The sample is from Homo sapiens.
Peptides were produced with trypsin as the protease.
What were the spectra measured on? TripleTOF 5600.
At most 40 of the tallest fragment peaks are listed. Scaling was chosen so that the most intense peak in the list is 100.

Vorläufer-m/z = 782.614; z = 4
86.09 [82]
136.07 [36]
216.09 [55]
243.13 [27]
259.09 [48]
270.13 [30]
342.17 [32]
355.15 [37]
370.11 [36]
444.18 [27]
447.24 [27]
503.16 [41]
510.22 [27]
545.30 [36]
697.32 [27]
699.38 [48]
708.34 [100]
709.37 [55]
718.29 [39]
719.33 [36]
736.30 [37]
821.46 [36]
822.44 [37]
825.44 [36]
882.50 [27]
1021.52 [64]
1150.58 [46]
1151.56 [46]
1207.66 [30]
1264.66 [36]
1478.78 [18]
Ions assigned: y4 (545.30), y6 (821.46), y8 (1021.52), y9 (1150.58), b7 (736.30), b7-H2O (718.29)
Likeliest peptide: TGDDYIAIGADEEELGSQIEEAIYQEIR (possible)